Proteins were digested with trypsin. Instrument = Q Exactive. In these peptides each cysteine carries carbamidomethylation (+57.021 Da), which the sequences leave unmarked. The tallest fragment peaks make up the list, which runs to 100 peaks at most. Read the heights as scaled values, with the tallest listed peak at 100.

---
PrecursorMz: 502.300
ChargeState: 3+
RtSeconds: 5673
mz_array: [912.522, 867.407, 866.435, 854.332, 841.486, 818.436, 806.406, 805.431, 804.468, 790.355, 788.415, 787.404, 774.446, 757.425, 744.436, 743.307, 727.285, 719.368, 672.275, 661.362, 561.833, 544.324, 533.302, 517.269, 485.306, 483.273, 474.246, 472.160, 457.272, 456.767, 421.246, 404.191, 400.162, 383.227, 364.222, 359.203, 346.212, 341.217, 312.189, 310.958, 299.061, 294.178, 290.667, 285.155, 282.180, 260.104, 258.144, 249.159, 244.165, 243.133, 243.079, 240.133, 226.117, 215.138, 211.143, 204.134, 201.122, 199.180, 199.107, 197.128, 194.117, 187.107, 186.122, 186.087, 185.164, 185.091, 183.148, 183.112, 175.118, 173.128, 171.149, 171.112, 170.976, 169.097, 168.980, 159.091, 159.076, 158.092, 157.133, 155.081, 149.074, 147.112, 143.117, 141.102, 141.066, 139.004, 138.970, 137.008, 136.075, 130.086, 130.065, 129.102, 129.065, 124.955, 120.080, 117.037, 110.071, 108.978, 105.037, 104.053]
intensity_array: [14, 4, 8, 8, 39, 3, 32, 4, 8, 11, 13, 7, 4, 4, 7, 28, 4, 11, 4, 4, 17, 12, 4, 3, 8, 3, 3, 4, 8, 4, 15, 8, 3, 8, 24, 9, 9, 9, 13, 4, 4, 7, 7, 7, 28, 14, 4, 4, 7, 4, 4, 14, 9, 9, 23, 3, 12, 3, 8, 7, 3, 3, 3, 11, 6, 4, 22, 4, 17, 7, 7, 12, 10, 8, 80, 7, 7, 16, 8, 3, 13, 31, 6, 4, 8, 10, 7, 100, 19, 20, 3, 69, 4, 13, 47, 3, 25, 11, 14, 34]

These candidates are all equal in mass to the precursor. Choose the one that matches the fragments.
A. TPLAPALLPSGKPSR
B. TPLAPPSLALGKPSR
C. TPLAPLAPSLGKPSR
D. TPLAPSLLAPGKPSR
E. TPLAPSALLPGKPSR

Candidate C. Matching the b and y ions to the spectrum gives 9 for A, 7 for B, 11 for C, 7 for D and 7 for E.

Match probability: 99%
Peak identities: y8 at 841.486, y11++ at 561.833, y1 at 175.118, y1-NH3 at 158.092, y8++ at 421.246, y9 at 912.522, b3 at 312.189, a2 at 171.112, y3 at 359.203, b2 at 199.107, b4 at 383.227, y7 at 744.436, b3-H2O at 294.178, y9++ at 456.767